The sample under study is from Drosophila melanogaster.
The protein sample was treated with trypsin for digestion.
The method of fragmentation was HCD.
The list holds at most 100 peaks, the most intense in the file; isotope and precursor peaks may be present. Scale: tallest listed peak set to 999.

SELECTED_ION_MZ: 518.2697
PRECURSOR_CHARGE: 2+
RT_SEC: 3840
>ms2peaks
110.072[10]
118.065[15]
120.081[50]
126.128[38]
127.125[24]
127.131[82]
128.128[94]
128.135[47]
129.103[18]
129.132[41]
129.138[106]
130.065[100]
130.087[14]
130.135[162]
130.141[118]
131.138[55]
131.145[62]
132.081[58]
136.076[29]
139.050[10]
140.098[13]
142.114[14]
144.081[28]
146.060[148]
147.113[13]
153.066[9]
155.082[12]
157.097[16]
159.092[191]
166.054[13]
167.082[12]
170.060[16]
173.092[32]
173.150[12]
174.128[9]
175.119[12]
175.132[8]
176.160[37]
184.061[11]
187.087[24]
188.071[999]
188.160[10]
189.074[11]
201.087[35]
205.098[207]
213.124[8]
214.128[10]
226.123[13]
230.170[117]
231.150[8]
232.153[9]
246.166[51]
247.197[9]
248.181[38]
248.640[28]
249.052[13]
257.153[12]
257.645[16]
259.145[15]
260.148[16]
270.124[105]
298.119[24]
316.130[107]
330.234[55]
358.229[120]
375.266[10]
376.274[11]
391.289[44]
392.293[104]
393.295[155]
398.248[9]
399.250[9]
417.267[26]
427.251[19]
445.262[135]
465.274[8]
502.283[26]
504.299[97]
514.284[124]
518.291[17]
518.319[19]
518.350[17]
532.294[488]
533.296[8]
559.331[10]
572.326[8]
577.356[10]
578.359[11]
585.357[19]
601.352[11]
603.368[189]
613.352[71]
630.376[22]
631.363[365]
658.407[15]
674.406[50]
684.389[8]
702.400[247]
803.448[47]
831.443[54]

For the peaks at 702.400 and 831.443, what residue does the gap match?
The separation is 129.043, consistent with glutamate (E) at residue mass 129.043.

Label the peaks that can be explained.
126.128 tag reporter, 127.125 tag reporter, 127.131 tag reporter, 128.128 tag reporter, 128.135 tag reporter, 129.132 tag reporter, 129.138 tag reporter, 130.135 tag reporter, 130.141 tag reporter, 131.138 tag reporter, 131.145 tag reporter, 159.092 immonium W, 173.092 int. AE-CO, 187.087 y1-H2O+, 201.087 int. AE, 205.098 y1+, 230.170 cleaved tag, 316.130 y2-H2O+, 330.234 a1+, 358.229 b1+, 417.267 a2+, 427.251 b2-H2O+, 445.262 b2+, 504.299 a3+, 514.284 b3-H2O+, 532.294 b3+, 533.296 b3+ isotope, 603.368 a4+, 613.352 b4-H2O+, 631.363 b4+, 674.406 a5+, 684.389 b5-H2O+, 702.400 b5+, 803.448 a6+, 831.443 b6+

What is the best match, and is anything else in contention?
(tmt)-QSSVAEW (0.99)

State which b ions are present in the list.
b1, b2, b3, b4, b5 and b6.